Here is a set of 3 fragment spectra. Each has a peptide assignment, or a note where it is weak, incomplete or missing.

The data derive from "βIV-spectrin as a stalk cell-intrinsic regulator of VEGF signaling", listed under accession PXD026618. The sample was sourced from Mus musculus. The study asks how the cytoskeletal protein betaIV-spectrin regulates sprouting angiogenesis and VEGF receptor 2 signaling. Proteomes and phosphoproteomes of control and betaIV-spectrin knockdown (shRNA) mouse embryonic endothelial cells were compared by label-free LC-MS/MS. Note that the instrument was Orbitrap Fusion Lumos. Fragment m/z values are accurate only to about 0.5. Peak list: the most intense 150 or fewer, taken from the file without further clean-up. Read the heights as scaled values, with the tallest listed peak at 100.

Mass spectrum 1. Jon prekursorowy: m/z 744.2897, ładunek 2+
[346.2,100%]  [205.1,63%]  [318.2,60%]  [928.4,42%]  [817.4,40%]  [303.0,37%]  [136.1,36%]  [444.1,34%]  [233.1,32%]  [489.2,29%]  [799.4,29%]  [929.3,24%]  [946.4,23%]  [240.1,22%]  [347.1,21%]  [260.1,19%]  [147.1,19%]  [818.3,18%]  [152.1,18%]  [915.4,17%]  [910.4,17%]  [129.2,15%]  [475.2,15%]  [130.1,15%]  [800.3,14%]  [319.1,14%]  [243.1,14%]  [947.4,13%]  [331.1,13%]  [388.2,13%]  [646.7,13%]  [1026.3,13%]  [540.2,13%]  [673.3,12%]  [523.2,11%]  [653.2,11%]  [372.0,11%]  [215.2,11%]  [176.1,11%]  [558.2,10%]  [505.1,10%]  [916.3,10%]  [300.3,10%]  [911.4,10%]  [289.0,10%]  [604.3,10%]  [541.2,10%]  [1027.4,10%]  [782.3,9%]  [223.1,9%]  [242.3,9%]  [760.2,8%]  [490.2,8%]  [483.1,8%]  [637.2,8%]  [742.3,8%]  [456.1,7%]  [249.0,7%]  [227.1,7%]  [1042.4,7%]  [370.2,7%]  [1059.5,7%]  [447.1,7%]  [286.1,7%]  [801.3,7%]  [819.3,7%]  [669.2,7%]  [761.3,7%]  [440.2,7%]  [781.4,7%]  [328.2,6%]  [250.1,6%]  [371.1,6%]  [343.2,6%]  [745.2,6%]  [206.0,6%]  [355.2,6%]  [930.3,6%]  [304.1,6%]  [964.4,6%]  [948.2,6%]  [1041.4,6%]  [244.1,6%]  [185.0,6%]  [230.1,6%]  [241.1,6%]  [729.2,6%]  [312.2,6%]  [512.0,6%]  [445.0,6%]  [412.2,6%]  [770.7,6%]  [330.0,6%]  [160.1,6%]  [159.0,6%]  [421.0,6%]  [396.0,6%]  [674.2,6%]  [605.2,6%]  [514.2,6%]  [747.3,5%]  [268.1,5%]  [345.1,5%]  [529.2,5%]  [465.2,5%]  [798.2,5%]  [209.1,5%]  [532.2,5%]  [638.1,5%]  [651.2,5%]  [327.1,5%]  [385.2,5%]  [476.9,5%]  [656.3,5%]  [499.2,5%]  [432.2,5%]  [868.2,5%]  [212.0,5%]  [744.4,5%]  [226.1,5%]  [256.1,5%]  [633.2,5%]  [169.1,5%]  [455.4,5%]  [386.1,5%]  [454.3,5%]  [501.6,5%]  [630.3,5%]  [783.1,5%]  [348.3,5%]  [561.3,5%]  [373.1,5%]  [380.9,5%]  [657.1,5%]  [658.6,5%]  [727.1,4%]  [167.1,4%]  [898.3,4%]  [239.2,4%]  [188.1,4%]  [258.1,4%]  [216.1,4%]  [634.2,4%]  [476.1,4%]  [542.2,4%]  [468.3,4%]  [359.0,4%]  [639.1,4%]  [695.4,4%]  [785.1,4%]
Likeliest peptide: S(ph)YLEGSS(ph)DTQLK, probability 95%
Precursor mass error: +1.2 ppm
Source protein: Probable ATP-dependent RNA helicase DDX20 (Ddx20, Q9JJY4)
Identified fragments: 129.2 (y1-H2O+), 136.1 (imm Y), 147.1 (y1+), 233.1 (b2-H3PO4+), 242.3 (y2-H2O+), 260.1 (y2+), 303.0 (a2+), 331.1 (b2+), 346.2 (b3-H3PO4+), 370.2 (y3-H2O+), 388.2 (y3+), 444.1 (b3+), 445.0 (b3+ iso1), 475.2 (b4-H3PO4+), 476.1 (b4-H3PO4+ iso1), 489.2 (y4+), 490.2 (y4+ iso1), 532.2 (b5-H3PO4+), 604.3 (y5+), 630.3 (b5+), 673.3 (y6-H3PO4+), 674.2 (y6-H3PO4+ iso1), 817.4 (y8-H3PO4+), 818.3 (y8-H3PO4+ iso1), 898.3 (y8-NH3+), 915.4 (y8+), 916.3 (y8+ iso1), 946.4 (y9-H3PO4+), 947.4 (y9-H3PO4+ iso1), 1059.5 (y10-H3PO4+)

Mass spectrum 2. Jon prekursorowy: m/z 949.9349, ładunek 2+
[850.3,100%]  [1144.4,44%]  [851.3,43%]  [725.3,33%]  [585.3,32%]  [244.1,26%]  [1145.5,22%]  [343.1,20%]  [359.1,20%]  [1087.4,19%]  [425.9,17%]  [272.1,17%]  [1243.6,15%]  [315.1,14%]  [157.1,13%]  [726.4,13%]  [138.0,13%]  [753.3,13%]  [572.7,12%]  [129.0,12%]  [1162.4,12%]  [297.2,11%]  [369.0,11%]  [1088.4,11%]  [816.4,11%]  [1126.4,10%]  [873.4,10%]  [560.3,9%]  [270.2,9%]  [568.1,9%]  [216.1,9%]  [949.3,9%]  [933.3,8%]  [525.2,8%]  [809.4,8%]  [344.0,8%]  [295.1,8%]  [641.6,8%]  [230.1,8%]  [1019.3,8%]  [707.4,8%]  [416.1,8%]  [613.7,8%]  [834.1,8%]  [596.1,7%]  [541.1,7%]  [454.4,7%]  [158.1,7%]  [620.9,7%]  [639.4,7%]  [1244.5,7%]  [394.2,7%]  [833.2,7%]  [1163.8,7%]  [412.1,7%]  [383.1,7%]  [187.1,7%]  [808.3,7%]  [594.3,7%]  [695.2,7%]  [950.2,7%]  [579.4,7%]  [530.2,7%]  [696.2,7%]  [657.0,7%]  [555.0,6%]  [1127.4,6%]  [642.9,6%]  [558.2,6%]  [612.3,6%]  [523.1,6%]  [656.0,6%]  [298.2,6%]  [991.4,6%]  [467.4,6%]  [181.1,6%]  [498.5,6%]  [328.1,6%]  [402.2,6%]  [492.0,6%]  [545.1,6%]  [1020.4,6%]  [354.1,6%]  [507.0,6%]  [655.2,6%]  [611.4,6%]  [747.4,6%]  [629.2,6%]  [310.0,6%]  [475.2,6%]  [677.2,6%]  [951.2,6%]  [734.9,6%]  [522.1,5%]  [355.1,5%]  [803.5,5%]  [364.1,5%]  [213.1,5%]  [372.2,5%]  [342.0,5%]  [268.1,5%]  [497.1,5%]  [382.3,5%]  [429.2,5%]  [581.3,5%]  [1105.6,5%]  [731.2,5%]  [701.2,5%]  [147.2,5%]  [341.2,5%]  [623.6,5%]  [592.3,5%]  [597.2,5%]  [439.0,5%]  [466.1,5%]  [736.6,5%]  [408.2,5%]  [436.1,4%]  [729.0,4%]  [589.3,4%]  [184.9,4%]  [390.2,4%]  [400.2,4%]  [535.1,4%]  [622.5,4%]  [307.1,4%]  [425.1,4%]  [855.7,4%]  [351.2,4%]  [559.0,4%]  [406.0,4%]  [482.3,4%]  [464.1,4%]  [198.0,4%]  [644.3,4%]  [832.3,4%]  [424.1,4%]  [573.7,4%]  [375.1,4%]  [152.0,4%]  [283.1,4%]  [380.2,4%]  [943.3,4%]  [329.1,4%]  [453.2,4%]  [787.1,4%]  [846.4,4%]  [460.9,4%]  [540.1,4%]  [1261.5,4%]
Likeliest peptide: GEGVSQVGPGT(ph)PPAPESPR, probability 98%
Precursor mass error: -1.0 ppm
Source protein: 182 kDa tankyrase-1-binding protein (Tnks1bp1, P58871)
Identified fragments: 157.1 (y1-H2O+), 187.1 (b2+), 216.1 (a3+), 244.1 (b3+), 272.1 (y2+), 315.1 (a4+), 341.2 (y3-H2O+), 343.1 (b4+), 359.1 (y3+), 402.2 (a5+), 412.1 (b5-H2O+), 530.2 (a6+), 541.1 (b6-NH3+), 558.2 (b6+), 572.7 (y12-H3PO4++), 585.3 (y5+), 753.3 (y7+), 850.3 (y8+), 851.3 (y8+ iso1), 933.3 (y9-H3PO4+), 1087.4 (y11-H3PO4+), 1088.4 (y10+), 1144.4 (y12-H3PO4+), 1243.6 (y13-H3PO4+), 1244.5 (y13-H3PO4+ iso1)

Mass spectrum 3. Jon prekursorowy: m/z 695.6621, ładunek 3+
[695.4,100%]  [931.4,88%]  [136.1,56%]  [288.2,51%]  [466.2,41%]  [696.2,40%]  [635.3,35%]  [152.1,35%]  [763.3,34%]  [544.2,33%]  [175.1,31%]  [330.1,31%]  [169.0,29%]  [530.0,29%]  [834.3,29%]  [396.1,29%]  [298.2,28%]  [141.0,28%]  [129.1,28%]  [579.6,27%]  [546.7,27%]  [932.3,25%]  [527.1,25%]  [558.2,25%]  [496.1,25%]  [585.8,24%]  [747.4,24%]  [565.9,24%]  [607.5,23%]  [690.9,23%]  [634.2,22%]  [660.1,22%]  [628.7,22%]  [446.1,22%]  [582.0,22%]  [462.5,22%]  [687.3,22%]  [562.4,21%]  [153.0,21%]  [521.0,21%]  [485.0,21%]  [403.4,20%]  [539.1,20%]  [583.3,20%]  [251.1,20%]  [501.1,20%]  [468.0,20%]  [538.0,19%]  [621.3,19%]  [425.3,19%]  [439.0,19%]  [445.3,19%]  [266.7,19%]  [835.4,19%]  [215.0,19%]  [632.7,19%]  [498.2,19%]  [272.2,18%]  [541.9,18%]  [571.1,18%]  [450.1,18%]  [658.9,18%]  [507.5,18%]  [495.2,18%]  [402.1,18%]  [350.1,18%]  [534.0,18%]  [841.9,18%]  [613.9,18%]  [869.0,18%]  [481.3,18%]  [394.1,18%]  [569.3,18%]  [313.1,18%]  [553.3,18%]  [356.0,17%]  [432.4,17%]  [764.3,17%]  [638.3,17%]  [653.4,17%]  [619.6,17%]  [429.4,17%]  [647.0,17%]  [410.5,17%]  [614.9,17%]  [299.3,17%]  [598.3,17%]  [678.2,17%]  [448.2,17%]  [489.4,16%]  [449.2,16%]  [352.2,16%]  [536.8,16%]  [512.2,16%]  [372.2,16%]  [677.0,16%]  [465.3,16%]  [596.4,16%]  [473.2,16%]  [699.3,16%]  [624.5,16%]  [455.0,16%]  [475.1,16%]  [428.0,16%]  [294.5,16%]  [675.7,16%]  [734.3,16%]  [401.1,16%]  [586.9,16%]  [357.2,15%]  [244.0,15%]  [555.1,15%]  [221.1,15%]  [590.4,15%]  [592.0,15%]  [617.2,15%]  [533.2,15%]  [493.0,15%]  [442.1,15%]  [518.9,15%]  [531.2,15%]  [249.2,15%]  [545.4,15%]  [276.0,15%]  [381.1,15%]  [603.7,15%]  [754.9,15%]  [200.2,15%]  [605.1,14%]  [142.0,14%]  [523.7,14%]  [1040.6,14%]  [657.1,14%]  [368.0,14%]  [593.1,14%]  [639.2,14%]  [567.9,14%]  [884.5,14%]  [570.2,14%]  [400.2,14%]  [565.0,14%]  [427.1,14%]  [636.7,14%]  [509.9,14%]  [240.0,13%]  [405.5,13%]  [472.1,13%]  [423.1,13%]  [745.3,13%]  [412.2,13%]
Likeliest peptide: not identified